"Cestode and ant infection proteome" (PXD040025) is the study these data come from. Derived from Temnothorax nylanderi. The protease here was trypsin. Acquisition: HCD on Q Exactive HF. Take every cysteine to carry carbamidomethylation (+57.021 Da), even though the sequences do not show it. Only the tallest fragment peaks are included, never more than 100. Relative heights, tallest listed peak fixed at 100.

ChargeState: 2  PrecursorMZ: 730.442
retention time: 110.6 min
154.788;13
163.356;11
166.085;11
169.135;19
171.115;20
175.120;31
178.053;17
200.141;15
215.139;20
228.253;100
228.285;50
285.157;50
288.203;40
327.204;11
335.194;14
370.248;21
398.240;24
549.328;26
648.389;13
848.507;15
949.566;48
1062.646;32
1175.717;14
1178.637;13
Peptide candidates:
* VANIITSLVTLTSK, probability 0.99
Formula: C65H118N16O21; Calculated mass: 1458.8657 Da; Share of listed intensity explained: 47%; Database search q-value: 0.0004; Neutral mass: 1458.869 Da
Annotated peaks:
b2: 171.115
internal-IT: 215.139
b3: 285.157
y3: 335.194
a4: 370.248
b4: 398.240
y5: 549.328
y6: 648.389
y8: 848.507
y9: 949.566
y10: 1062.646
y11: 1175.717